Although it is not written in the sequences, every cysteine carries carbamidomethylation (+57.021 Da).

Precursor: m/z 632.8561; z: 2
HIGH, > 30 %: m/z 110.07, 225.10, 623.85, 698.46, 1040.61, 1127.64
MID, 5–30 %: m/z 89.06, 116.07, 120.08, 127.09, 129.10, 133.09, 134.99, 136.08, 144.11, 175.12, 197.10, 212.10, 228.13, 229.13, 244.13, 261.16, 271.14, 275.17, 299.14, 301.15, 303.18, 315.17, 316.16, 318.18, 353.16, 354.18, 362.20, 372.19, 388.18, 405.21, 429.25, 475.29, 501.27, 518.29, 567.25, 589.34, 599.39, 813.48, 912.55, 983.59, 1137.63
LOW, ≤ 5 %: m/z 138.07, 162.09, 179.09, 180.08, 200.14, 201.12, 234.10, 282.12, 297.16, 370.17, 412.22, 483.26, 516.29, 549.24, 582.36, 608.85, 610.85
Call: HSGAVDVPTLLR
Match confidence: very high, 99%
Formula: C55H93N17O17
Mass error: +3.2 ppm
Matched intensity: 54%
From protein: Putative TonB-dependent receptor (NITINOP_1937, A0A0S4KUC9)
Species: Candidatus Nitrospira
Observed mass: 1263.698 Da
Order not shown by the fragments: P8-L11
Peak annotations:
110.07: immonium H
175.12: y1
197.10: a2
225.10: b2
228.13: internal-GAV
282.12: b3
315.17: internal-SGAV
353.16: b4
549.24: b6-H2O
567.25: b6
582.36: y5-NH3
599.39: y5
623.85: parent-H2O^2
698.46: y6
813.48: y7
912.55: y8
983.59: y9
1040.61: y10
1127.64: y11

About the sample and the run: Sampled organism(s): Candidatus Nitrospira inopinata. Proteolytic enzyme: trypsin. Run on Q Exactive HF, fragmented with HCD.